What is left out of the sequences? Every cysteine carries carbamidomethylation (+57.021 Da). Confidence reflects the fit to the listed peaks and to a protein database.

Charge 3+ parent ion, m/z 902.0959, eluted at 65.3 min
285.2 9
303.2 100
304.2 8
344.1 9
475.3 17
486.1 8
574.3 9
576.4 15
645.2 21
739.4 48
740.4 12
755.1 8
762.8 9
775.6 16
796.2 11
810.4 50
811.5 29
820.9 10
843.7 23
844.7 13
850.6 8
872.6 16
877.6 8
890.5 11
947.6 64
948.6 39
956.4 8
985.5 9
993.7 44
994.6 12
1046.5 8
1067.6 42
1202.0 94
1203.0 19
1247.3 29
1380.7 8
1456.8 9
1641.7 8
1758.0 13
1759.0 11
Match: VLN[Deamidated]DEFGIEHGIMTTVHAYTGDQR (45%)
Observed mass: 2703.266 Da
Assigned peaks:
285.2 y2-H2O
303.2 y2
475.3 y4
574.3 y10++
576.4 y5
739.4 y6
740.4 y6 13C
755.1 y20+++
775.6 y14++
810.4 y7
811.5 y7 13C
820.9 b15-H2O++
947.6 y8
948.6 y8 13C
993.7 y18++
1046.5 y9
1202.0 b22++
1456.8 b13
1641.7 b15-NH3
1758.0 b16
1759.0 b16 13C

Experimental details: Biological source: Cutibacterium granulosum DSM 20700. The enzyme used for digestion was trypsin. Data were collected with CID fragmentation on Orbitrap Fusion Lumos. Fragments were measured at unit resolution, so match them within 0.5 m/z.